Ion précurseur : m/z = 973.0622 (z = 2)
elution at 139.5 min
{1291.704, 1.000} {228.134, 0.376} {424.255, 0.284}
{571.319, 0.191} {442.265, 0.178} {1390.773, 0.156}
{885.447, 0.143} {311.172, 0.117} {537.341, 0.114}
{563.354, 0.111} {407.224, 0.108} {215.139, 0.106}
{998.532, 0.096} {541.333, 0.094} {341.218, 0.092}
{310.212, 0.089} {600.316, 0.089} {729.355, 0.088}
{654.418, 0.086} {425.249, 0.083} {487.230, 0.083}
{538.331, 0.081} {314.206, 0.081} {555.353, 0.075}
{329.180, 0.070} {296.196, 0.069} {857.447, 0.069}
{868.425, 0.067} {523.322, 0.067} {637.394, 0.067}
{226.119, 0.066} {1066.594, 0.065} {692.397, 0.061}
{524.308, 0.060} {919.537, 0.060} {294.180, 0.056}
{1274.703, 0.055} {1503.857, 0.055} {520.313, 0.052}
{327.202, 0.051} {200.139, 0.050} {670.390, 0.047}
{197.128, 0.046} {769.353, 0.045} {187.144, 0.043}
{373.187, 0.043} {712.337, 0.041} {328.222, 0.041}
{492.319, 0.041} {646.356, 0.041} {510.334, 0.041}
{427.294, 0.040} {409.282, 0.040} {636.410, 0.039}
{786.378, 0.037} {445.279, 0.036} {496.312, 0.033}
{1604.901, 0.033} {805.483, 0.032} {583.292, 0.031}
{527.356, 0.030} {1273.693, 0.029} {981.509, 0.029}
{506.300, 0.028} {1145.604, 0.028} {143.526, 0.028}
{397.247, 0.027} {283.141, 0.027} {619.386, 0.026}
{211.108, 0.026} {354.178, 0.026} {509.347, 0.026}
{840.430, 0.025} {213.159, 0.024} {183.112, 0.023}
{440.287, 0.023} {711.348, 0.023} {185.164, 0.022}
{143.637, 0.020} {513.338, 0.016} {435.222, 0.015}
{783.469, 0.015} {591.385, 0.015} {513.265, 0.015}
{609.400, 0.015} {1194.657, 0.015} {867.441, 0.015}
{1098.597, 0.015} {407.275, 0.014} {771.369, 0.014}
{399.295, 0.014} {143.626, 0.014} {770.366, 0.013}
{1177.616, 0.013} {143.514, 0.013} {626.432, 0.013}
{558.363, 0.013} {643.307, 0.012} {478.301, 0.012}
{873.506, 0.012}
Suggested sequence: LNITLVPQFNLEGVIFK [0.99]
PTMs: none; Formula: C93H149N21O24; Monoisotopic mass: 1944.1084 Da; Precursor mass error: +0.7 ppm; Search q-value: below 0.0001; Neutral mass: 1944.110 Da
Peak labels: 185.164 -> internal LV-CO; 187.144 -> internal IT-CO; 197.128 -> internal VP; 200.139 -> a2; 211.108 -> b2-NH3; 213.159 -> internal LV; 215.139 -> internal IT; 226.119 -> internal PQ; 228.134 -> b2; 294.180 -> y2; 296.196 -> internal TLV-H2O; 310.212 -> internal LVP; 311.172 -> internal NIT-H2O; 314.206 -> internal TLV; 328.222 -> internal ITL; 329.180 -> internal NIT; 341.218 -> b3; 373.187 -> internal PQF; 424.255 -> b4-H2O; 427.294 -> internal ITLV; 442.265 -> b4; 487.230 -> internal PQFN; 527.356 -> a5; 537.341 -> b5-H2O; 555.353 -> b5; 563.354 -> y5; 600.316 -> internal PQFNL; 636.410 -> b6-H2O; 637.394 -> b6-NH3; 646.356 -> y11^2; 654.418 -> b6; 692.397 -> y6; 729.355 -> internal PQFNLE; 805.483 -> y7; 1066.594 -> y9; 1177.616 -> y10-NH3; 1194.657 -> y10; 1273.693 -> y11-H2O; 1291.704 -> y11; 1390.773 -> y12; 1503.857 -> y13; 1604.901 -> y14

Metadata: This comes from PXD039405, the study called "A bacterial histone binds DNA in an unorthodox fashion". Sample conditions: organism: Bdellovibrio bacteriovorus; material: cells; extract: whole cell extract; method: Q Exactive, HCD, 120 min gradient. For digestion, trypsin was used. The spectra were recorded with HCD fragmentation.